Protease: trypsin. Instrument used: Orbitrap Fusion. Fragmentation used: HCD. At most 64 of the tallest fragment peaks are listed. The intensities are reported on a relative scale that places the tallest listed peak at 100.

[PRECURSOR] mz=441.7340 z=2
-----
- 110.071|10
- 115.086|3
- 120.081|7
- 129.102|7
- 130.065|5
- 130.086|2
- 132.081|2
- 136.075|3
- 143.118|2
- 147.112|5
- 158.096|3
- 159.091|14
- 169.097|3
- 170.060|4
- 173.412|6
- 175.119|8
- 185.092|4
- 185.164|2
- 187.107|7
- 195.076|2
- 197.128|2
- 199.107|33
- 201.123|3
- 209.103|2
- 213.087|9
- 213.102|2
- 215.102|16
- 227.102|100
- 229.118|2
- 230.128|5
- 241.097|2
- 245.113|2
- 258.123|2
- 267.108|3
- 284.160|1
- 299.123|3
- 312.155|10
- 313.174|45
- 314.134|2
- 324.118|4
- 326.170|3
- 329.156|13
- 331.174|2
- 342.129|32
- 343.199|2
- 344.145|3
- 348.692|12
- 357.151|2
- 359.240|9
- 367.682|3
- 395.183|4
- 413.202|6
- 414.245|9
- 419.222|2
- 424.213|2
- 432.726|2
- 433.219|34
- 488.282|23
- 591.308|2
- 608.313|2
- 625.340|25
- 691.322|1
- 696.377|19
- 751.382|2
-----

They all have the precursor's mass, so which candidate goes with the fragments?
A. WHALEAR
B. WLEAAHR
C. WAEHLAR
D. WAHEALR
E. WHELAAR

The answer is WAHEALR, option D. Number of matched b and y ions: 5 for A, 3 for B, 7 for C, 9 for D and 3 for E.

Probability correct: 0.98
Identified fragments:
- imm. H, 110.071
- imm. W, 159.091
- y1, 175.119
- a2, 230.128
- b2, 258.123
- y5++, 313.174
- y6++, 348.692
- y3, 359.240
- b3, 395.183
- p-H2O++, 432.726
- p-NH3++, 433.219
- y4, 488.282
- y5-NH3, 608.313
- y5, 625.340
- y6, 696.377